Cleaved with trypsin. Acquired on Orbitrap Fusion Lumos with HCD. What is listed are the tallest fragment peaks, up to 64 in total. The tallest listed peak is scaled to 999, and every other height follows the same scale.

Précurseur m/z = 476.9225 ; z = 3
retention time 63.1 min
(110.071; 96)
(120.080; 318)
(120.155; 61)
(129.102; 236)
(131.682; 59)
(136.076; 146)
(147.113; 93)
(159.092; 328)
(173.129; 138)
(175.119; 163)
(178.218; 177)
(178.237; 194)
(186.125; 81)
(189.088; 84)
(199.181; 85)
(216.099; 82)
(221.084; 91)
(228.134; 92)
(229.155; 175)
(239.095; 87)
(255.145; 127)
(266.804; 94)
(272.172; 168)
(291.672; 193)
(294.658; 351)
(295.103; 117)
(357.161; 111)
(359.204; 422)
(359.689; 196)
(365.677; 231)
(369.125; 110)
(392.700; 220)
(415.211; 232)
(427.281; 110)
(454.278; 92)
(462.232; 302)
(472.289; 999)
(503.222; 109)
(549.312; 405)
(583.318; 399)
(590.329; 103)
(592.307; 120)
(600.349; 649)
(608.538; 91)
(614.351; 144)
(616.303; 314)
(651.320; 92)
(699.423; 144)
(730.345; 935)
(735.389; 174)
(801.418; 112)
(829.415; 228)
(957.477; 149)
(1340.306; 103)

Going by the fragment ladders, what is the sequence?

Since the precursor at m/z 476.9225 has charge 3+, its neutral mass is 1427.746 Da.

y series, read from the C-terminus, starting from water plus a proton (19.018):
y1 175.119: +156.101 = R
y2 272.172: +97.053 = P
y3 359.204: +87.032 = S
y4 472.289: +113.085 = L/I
y5 600.349: +128.060 = Q
y6 699.423: +99.074 = V
MH+ exceeds the last y ion by 729.33, corresponding to a stretch that the mass alone does not identify

b ladder from the N-terminus, baseline proton = 1.007:
b? 503.222: +502.215 = a stretch that the mass alone does not identify
b? 616.303: +113.081 = L/I
b? 730.345: +114.042 = N
b? 829.415: +99.070 = V
b? 957.477: +128.062 = Q

Result: <502.215>LNVQLSPR, incomplete where a mass is shown. L = Leu or Ile.

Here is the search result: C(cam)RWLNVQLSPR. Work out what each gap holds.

C(cam)RW accounts for the 502.215 gap (calc. 502.211).
The whole peptide comes to 1427.746 Da, against 1427.746 measured.

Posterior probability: 99%
Labelled peaks: 472.289: y4, 730.345: b5, 600.349: y5, 359.204: y3, 583.318: y5-NH3, 159.092: Imm-W, 616.303: b4, 415.211: b6 2+, 365.677: b5 2+, 829.415: b6, 291.672: y5-H2O 2+, 272.172: y2, 175.119: y1, 957.477: b7, 699.423: y6, 255.145: y2-NH3, 801.418: a6, 357.161: b5-NH3 2+, 503.222: b3, 454.278: y4-H2O, 228.134: y4-NH3 2+